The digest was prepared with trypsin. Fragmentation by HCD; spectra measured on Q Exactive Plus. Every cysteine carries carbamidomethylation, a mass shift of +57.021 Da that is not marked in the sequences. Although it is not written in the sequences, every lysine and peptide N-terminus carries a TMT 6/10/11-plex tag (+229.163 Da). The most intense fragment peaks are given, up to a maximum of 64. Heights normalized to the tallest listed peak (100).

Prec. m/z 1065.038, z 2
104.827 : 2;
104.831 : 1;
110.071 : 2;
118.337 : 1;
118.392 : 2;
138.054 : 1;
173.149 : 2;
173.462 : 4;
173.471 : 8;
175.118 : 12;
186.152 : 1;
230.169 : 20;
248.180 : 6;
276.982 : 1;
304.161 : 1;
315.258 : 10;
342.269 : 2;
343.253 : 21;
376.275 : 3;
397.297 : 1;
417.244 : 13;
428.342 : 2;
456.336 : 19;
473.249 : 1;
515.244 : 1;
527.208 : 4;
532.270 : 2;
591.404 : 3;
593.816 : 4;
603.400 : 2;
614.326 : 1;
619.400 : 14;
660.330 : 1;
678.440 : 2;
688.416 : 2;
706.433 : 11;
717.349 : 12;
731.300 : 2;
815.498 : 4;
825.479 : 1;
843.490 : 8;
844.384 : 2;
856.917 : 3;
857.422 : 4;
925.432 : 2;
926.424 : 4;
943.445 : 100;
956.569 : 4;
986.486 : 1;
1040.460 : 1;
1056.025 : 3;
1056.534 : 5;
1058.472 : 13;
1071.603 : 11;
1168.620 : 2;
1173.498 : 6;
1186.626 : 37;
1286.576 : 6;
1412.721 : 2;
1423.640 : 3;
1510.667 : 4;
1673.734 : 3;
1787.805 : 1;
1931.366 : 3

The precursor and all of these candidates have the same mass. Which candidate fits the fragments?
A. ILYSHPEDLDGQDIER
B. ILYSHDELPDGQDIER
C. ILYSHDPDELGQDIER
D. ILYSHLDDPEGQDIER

D; ILYSHLDDPEGQDIER.

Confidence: 0.99
Fragment assignments: 110.071 -> imm(H), 175.118 -> y1, 230.169 -> intact tag, 304.161 -> y2, 315.258 -> a1, 343.253 -> b1, 417.244 -> y3, 428.342 -> a2, 456.336 -> b2, 515.244 -> y4-NH3, 527.208 -> PEGQD internal, 532.270 -> y4, 591.404 -> a3, 593.816 -> b8²⁺, 619.400 -> b3, 660.330 -> y5, 678.440 -> a4, 688.416 -> b4-H2O, 706.433 -> b4, 717.349 -> y6, 815.498 -> a5, 825.479 -> b5-H2O, 843.490 -> b5, 856.917 -> b13²⁺, 857.422 -> b13²⁺+i, 925.432 -> y8-H2O, 926.424 -> y8-NH3, 943.445 -> y8, 956.569 -> b6, 1040.460 -> y9-H2O, 1056.025 -> parent-H2O²⁺, 1056.534 -> parent-H2O²⁺+i, 1058.472 -> y9, 1071.603 -> b7, 1168.620 -> b8-H2O, 1173.498 -> y10, 1186.626 -> b8, 1286.576 -> y11, 1412.721 -> b10, 1423.640 -> y12, 1510.667 -> y13, 1673.734 -> y14